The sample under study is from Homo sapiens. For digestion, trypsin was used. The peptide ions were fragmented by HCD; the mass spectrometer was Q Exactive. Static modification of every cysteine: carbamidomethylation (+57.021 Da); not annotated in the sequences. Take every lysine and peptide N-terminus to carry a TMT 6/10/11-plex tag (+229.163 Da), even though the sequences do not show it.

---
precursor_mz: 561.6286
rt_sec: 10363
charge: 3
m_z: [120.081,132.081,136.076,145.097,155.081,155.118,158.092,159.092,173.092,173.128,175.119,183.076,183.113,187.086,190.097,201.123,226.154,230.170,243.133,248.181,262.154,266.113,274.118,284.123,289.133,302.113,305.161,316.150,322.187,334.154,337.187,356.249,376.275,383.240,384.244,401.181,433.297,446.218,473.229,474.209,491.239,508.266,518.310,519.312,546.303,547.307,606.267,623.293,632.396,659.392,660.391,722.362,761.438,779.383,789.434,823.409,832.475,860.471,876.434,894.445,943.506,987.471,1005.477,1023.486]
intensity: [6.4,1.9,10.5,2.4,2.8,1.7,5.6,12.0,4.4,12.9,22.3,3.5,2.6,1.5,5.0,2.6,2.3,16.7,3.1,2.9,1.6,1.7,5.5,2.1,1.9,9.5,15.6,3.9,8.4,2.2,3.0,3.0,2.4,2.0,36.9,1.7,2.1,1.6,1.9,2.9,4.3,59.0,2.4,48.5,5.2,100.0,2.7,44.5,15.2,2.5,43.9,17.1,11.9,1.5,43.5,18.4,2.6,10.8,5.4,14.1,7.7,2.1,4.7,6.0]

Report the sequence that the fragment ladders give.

Precursor at m/z 561.6286 and 3+, hence neutral mass 1681.864 Da.

Take water plus a proton (19.018) as the start and read the y series from the C-terminus:
y1 175.119: +156.101 = R
y2 322.187: +147.068 = F
y3 508.266: +186.079 = W
y4 623.293: +115.027 = D
y5 722.362: +99.069 = V
y6 823.409: +101.047 = T
y7 894.445: +71.036 = A
y8 1023.486: +129.041 = E
Intact peptide (MH+) less the final y ion: 659.39 = a stretch that the mass alone does not identify

b ions in order from the N-terminus, measured from a proton (1.007):
b2 384.244: +383.237 = possibly G + P, after taking off the terminal +229.16
b3 547.307: +163.063 = Y
b4 660.391: +113.084 = L/I
b5 789.434: +129.043 = E
b6 860.471: +71.037 = A

Reading, N- to C-terminus: <gap 383.237>YLEATVDWFR (unresolved stretches are given as masses). L = Leu or Ile.

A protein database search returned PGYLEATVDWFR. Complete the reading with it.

Gap 383.237 -> (+229.16)-PG (383.237)
The whole peptide comes to 1681.867 Da, against 1681.864 measured.

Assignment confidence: secure
Annotation:
547.31: b3
508.27: y3
519.31: a3
623.29: y4
660.39: b4
789.43: b5
384.24: b2
175.12: y1
823.41: y6
722.36: y5
230.17: tag ion
305.16: y2-NH3
632.40: a4
894.45: y7
173.13: TV-CO internal
159.09: Imm-W
761.44: a5
860.47: b6
136.08: Imm-Y
302.11: DW internal
322.19: y2
943.51: b7-H2O
120.08: Imm-F
1023.49: y8
158.09: y1-NH3
274.12: DW-CO internal
876.43: y7-H2O
1005.48: y8-H2O
173.09: AT internal
491.24: y3-NH3
316.15: TVD internal
243.13: LE internal
356.25: a2
155.08: AT-H2O internal
606.27: y4-NH3
201.12: TV internal
832.48: a6
183.11: TV-H2O internal
145.10: AT-CO internal
334.15: WF internal
401.18: VDW internal